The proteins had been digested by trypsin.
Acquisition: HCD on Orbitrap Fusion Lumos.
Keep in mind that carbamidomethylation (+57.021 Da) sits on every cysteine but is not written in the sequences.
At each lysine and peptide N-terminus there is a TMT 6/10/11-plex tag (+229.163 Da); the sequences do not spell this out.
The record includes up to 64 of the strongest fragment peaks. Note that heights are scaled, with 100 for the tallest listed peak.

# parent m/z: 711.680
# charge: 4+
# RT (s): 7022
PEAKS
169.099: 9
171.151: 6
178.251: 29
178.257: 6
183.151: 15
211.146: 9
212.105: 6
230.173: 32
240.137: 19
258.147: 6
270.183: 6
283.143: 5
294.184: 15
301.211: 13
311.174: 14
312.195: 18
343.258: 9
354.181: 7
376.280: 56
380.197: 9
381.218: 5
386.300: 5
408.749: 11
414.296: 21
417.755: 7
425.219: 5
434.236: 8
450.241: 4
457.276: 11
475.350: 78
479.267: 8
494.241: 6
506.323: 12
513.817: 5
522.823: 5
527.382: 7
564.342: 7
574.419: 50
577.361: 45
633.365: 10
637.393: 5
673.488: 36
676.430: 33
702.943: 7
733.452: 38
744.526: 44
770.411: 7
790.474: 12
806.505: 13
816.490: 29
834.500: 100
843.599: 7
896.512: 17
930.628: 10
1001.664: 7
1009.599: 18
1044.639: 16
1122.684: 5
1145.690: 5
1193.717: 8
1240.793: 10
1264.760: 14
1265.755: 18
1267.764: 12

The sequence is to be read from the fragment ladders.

Precursor neutral mass is 2842.691 Da (m/z 711.680, charge state 4+).

y series, read from the C-terminus, beginning at water plus a proton (19.018):
y1 376.280: +357.262 = K(+229.16)
y2 475.350: +99.070 = V
y3 574.419: +99.069 = V
y4 673.488: +99.069 = V
y5 744.526: +71.038 = A
y6 843.599: +99.073 = V
y7 930.628: +87.029 = S
y8 1001.664: +71.036 = A
y? 1240.793: +239.129 = a stretch of undetermined residues
MH+ exceeds the last y ion by 1602.91, corresponding to a stretch of undetermined residues

b ions: N-terminus first, starting mass one proton (1.007):
b1 343.258: +342.251 = L/I with the terminal +229.16
b2 506.323: +163.065 = Y
b3 577.361: +71.038 = A
b4 676.430: +99.069 = V
b5 733.452: +57.022 = G
b6 834.500: +101.048 = T
b8 1044.639: +210.139 = possibly L/I + P (order not shown)
b9 1145.690: +101.051 = T

Given the precursor mass, the b ion at 1145.690 and the y ion at 1240.793 break bonds that are 458.22 apart: a stretch of undetermined residues

Sequence with mass gaps: LYAVGT(210.139 Da)T(458.22 Da)(239.129 Da)ASVAVVVK. Any L could be I.

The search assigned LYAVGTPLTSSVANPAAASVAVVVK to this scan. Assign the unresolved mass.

Gap 210.139 -> PL (210.137)
Gap 458.22 -> SSVAN (458.213)
Gap 239.129 -> PAA (239.127)
Its calculated mass is 2842.657 Da, and the precursor gives 2842.691.

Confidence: 99%
Fragment ions:
169.099 internal PA
183.151 internal PL-CO
211.146 internal PL
212.105 internal NP
230.173 whole tag
240.137 internal PAA
258.147 internal VGT
270.183 internal VAV
283.143 internal ANP
294.184 internal TPL-H2O
311.174 internal PAAA
312.195 internal TPL
343.258 b(1)
354.181 internal ANPA
376.280 y(1)
475.350 y(2)
506.323 b(2)
574.419 y(3)
577.361 b(3)
673.488 y(4)
676.430 b(4)
733.452 b(5)
744.526 y(5)
806.505 a(6)
816.490 b(6)-H2O
834.500 b(6)
843.599 y(6)
930.628 y(7)
1001.664 y(8)
1044.639 b(8)
1145.690 b(9)
1240.793 y(11)